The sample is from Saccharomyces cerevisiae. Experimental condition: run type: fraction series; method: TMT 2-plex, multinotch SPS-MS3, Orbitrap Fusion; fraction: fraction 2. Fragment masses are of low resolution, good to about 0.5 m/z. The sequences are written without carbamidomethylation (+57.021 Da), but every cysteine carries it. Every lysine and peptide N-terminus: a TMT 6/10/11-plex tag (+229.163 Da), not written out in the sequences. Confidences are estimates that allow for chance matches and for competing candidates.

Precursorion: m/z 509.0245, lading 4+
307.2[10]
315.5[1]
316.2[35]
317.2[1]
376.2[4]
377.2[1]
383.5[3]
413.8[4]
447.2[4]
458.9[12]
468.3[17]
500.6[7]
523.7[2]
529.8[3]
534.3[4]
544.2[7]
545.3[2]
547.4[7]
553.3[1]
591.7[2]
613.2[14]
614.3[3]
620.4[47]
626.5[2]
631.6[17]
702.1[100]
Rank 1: KTCSSCGYPSAK
Estimated probability: 0.99
Lower-ranked matches: -
PTMs: only the fixed ones; Monoisotopic mass: 2032.0690 Da; Matched intensity: 79%; Bonds covered: 7 of 11; Source protein: Large ribosomal subunit protein eL37B (RPL37B, P51402); Residues: 32-43; Species: Saccharomyces cerevisiae; Neutral mass: 2032.069 Da
Explained peaks:
702.1,b8++
620.4,b7++
316.2,y4++
631.6,y4
468.3,b4++
613.2,y4-H2O
447.2,y2
534.3,y3
376.2,y1
591.7,b6++
377.2,y1 isotope